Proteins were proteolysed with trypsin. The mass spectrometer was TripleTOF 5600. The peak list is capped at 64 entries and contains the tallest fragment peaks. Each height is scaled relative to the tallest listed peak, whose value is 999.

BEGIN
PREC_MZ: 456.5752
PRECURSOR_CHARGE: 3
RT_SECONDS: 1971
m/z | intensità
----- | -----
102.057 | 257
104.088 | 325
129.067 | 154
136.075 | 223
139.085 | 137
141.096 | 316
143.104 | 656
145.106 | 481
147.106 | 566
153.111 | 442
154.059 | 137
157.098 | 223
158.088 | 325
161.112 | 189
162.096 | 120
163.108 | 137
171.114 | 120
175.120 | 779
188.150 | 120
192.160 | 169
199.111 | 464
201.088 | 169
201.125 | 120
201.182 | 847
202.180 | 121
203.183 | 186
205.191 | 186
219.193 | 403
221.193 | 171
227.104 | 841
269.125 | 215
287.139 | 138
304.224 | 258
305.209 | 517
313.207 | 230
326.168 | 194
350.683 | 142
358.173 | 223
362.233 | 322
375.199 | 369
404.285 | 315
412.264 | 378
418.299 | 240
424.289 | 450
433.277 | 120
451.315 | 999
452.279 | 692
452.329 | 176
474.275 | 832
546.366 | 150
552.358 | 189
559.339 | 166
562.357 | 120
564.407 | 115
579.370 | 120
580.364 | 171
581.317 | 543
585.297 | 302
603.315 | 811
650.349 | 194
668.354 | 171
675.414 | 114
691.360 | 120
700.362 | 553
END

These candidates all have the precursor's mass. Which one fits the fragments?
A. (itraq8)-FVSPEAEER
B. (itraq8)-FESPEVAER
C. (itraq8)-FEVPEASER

Chosen: B ((itraq8)-FESPEVAER).

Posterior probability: 99%
Interpreted peaks: y1 (175.12) | y2-NH3 (287.14) | PEV internal (326.17) | y6(2+) (350.68) | y3-NH3 (358.17) | y3 (375.20) | a1 (424.29) | b1 (452.28) | y4 (474.28) | b2 (581.32) | y5-H2O (585.30) | y5 (603.32) | b3-H2O (650.35) | b3 (668.35) | y6 (700.36)